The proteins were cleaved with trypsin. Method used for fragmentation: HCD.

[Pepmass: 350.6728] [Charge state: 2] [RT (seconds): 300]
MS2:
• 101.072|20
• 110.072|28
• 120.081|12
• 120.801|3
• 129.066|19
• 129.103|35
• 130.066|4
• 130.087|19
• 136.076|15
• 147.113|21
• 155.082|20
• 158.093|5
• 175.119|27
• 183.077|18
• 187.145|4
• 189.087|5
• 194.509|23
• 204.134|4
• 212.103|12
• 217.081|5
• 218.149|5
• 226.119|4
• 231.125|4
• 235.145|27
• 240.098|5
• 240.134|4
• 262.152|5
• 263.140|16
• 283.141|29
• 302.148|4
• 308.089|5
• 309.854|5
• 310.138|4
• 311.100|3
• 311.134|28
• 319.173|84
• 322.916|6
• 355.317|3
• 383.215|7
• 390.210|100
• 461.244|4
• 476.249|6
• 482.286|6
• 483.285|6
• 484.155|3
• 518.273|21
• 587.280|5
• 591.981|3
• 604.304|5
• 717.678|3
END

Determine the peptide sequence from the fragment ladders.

Precursor m/z 350.6728 at 2+ works out to 699.331 Da neutral mass.

The y ions, taken from the C-terminus, build up from water plus a proton (19.018):
y1 175.119: +156.101 = R
y2 262.152: +87.033 = S
y3 319.173: +57.021 = G
y4 390.210: +71.037 = A
y5 461.244: +71.034 = A
y6 518.273: +57.029 = G
Gap between the last y ion and the whole peptide (MH+): 182.07 = a stretch of undetermined residues

b ions: N-terminus first, starting mass one proton (1.007):
b? 183.077: +182.070 = a stretch of undetermined residues
b? 240.098: +57.021 = G
b? 311.134: +71.036 = A

What the steps support is [gap 182.070]GAAGSR; they leave the rest open.

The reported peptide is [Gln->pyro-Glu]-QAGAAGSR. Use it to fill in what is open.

182.070: [Gln->pyro-Glu]-QA, 182.069 by calculation
Calculated mass 699.330 Da; observed 699.331 Da.

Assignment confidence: very high
Peak identities:
Imm-Q: 101.072
int. AG: 129.066
a2+: 155.082
y1-NH3+: 158.093
y1+: 175.119
b2+: 183.077
a3+: 212.103
y5++: 231.125
b3+: 240.098
y2+: 262.152
a4+: 283.141
y3-NH3+: 302.148
b4+: 311.134
y3+: 319.173
y4+: 390.210
y5+: 461.244
y6+: 518.273